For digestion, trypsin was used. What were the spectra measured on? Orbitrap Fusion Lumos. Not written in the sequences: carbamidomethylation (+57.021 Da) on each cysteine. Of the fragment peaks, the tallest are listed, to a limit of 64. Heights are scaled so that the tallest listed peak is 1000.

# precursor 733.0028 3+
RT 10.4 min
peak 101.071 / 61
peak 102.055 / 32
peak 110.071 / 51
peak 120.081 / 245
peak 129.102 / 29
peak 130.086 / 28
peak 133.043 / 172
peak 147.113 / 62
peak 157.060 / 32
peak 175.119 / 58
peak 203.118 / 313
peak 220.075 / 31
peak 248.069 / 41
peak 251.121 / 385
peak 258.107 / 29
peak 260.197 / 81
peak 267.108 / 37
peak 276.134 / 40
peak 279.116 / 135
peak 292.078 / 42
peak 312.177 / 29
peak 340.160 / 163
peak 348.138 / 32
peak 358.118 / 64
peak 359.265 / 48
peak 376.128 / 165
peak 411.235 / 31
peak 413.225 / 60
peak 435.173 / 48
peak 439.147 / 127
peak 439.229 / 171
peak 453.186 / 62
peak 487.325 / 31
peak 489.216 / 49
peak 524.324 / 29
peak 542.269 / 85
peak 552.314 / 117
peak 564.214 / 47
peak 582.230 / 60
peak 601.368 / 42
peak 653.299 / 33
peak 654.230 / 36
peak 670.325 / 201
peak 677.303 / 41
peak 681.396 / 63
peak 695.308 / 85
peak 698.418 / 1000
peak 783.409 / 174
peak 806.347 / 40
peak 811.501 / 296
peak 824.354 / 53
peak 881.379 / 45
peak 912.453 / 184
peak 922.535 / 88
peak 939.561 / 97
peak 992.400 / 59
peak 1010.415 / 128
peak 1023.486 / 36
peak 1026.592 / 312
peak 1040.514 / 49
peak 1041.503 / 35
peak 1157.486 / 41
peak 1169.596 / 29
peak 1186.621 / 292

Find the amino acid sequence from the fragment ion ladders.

The precursor's neutral mass is 2195.987 Da, given m/z 733.0028 and charge 3+.

Series: y; read from: C-terminus; start: water plus a proton (19.018):
y1 175.119: +156.101 = R
y2 312.177: +137.058 = H
y3 413.225: +101.048 = T
y4 542.269: +129.044 = E
y5 670.325: +128.056 = Q
y6 783.409: +113.084 = L/I
y7 912.453: +129.044 = E
y8 1040.514: +128.061 = Q
From the last y ion to the intact peptide (MH+): 1156.48 = a stretch that the mass alone does not identify

For the b series, read from the N-terminus and start from a proton (1.007):
b(n) 453.186: +452.179 = a stretch that the mass alone does not identify
b(n) 582.230: +129.044 = E
b(n) 695.308: +113.078 = L/I
b(n) 824.354: +129.046 = E
b(n) 881.379: +57.025 = G
b(n) 1010.415: +129.036 = E
b(n) 1157.486: +147.071 = F

Reading, N- to C-terminus: (452.179 Da)ELEGEFQELQETHR (unresolved stretches are given as masses). I and L are not distinguished.

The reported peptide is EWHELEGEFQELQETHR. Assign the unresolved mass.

452.179 Da is EWH, whose residues add up to 452.181.
Its calculated mass is 2195.987 Da, and the precursor gives 2195.987.

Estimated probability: 0.99
Identified fragments:
101.071,Imm-Q
102.055,a1
110.071,Imm-H
120.081,Imm-F
175.119,y1
312.177,y2
413.225,y3
435.173,b3-H2O
453.186,b3
542.269,y4
564.214,b4-H2O
582.230,b4
653.299,y5-NH3
670.325,y5
677.303,b5-H2O
695.308,b5
783.409,y6
806.347,b6-H2O
824.354,b6
881.379,b7
912.453,y7
992.400,b8-H2O
1010.415,b8
1023.486,y8-NH3
1040.514,y8
1157.486,b9